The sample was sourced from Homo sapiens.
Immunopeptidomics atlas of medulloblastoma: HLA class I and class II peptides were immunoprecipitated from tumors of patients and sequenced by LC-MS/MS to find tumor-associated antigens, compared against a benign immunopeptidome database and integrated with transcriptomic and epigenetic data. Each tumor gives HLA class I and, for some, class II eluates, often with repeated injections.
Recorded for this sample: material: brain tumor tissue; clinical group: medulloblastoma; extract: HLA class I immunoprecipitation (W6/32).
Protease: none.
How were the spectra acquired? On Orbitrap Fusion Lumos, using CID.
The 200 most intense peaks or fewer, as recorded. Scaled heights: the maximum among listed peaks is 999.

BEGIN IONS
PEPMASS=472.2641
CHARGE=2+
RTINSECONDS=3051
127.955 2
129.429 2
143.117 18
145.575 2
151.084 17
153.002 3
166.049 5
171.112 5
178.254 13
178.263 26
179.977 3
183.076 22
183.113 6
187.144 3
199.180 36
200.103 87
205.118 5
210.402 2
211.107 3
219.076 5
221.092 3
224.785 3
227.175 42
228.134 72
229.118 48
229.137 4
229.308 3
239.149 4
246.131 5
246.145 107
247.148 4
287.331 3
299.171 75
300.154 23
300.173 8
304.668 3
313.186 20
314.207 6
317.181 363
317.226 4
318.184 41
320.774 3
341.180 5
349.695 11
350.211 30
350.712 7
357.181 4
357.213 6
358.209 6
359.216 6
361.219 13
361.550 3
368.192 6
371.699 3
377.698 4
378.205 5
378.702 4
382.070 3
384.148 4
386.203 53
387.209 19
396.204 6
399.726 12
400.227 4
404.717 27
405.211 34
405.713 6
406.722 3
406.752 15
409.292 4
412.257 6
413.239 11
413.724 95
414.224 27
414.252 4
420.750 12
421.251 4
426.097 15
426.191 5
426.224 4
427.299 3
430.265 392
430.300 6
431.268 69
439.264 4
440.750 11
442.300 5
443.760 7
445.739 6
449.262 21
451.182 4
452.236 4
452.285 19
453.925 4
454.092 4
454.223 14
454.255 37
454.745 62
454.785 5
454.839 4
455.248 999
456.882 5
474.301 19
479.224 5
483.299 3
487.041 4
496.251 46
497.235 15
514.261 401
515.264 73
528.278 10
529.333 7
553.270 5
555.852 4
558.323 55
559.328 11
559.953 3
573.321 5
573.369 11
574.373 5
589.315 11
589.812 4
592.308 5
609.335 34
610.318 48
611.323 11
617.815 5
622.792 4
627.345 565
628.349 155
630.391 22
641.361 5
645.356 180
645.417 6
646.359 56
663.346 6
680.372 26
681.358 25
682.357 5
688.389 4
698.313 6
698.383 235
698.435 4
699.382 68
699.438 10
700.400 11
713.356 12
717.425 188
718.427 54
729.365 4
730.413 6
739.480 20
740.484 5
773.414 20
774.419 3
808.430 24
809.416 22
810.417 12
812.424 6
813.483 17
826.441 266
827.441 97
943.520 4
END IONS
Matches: {"GLQSQIAQV": "99%"}
Mods: none
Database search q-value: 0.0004
From protein: Nestin (NES, P48681)
Taxon: Homo sapiens
Measured neutral mass: 942.514 Da
Residues whose order the peaks leave open: G1-L2
Labelled peaks: y(2) at 246.15, y(3) at 317.18, y(4) at 430.27, y(5) at 558.32, y(6) at 645.36, y(7) at 773.41, b(2) at 171.11, b(3) at 299.17, b(4) at 386.20, b(5) at 514.26, b(6) at 627.35, b(7) at 698.38, b(8) at 826.44, y(2)-H2O at 228.13, y(2)-NH3 at 229.12, y(3)-NH3 at 300.15, y(4)-H2O at 412.26, y(4)-NH3 at 413.24, b(4)-H2O at 368.19, b(5)-H2O at 496.25, b(5)-NH3 at 497.24, b(6)-H2O at 609.34, b(6)-NH3 at 610.32, b(7)-H2O at 680.37, b(7)-NH3 at 681.36, b(8)-H2O at 808.43, b(8)-NH3 at 809.42, a(2) at 143.12, a(4) at 358.21, prec at 943.52, int. AQ at 200.10, int. QIA at 313.19, y(2)-H2O iso1 at 229.14, y(2) iso1 at 247.15, b(3) iso1 at 300.17, y(3) iso1 at 318.18, b(4) iso1 at 387.21, y(4) iso1 at 431.27, b(5) iso1 at 515.26, y(5) iso1 at 559.33, b(6)-NH3 iso1 at 611.32, b(6) iso1 at 628.35, y(6) iso1 at 646.36, b(7)-NH3 iso1 at 682.36, b(7) iso1 at 699.38, y(7) iso1 at 774.42, b(8)-NH3 iso1 at 810.42, b(8) iso1 at 827.44